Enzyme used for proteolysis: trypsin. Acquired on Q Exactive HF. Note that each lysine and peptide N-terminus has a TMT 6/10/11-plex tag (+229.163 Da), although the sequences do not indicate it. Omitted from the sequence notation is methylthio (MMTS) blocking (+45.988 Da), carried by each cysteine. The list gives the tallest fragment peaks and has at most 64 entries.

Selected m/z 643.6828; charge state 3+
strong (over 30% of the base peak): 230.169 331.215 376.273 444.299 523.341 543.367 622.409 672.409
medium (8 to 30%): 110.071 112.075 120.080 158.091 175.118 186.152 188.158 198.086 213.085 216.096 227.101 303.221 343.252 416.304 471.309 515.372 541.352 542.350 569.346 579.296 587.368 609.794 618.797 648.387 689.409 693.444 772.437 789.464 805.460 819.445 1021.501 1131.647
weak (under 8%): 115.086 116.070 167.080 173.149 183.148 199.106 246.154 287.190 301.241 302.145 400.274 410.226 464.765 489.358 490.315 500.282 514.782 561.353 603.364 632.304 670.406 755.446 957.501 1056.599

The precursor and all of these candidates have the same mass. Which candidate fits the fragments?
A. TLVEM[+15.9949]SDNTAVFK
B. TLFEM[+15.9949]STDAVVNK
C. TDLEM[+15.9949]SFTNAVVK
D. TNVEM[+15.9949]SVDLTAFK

A, sequence TLVEM[+15.9949]SDNTAVFK.

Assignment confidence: firm
Matched peaks: imm F (120.080), internal-NT-H2O (198.086), internal-NT (216.096), whole tag (230.169), a1 (303.221), b1 (331.215), y1 (376.273), a2 (416.304), b2 (444.299), a3 (515.372), y2 (523.341), b3 (543.367), y3 (622.409), b4 (672.409), y4 (693.444), b5-CH4SO (755.446), b5 (819.445), b7-CH4SO (957.501), b7 (1021.501)